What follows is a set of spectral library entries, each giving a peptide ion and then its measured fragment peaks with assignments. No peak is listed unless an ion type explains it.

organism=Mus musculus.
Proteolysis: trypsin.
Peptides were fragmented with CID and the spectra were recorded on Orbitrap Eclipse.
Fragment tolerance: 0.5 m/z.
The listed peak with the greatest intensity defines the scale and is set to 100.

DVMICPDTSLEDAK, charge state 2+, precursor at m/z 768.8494
333.18	9	y3+
346.04	22	b3+
459.18	26	b4+
562.20	23	b5+
563.34	8	b5+ 13C
661.75	38	y12++
662.20	13	y6+
759.86	16	parent-H2O++
875.28	5	b8+
962.41	6	b9+
975.44	69	y9+
1078.40	100	y10+
1191.56	19	y11+
1192.54	7	y11+ 13C
1204.54	7	b11+
Confidence: 99%

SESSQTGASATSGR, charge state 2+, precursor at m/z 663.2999
319.09	21	y3+
560.27	35	y6-H2O+
578.25	45	y6+
620.36	41	b6+
654.17	100	parent-H2O++
706.37	36	y8+
730.43	16	b8-H2O+
748.25	20	b8+
807.30	35	y9+
818.30	32	b9-NH3+
989.39	27	b11-H2O+
1022.49	19	y11+
1109.39	27	y12+
Confidence: 99%

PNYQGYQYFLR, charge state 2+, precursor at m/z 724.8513
212.07	6	b2+
375.22	18	b3+
435.25	16	y3+
503.25	21	b4+
543.14	7	b5-NH3+
580.37	7	y4-H2O+
598.34	29	y4+
599.31	7	y4+ 13C
619.27	12	y9++
676.39	8	y10++
715.85	8	parent-H2O++
889.45	14	y6+
890.42	7	y6+ 13C
946.45	100	y7+
997.39	6	b8-NH3+
1014.40	11	b8+
1074.48	39	y8+
1075.56	10	y8+ 13C
1161.48	7	b9+
1237.60	49	y9+
1238.59	22	y9+ 13C
1351.58	6	y10+
Confidence: 99%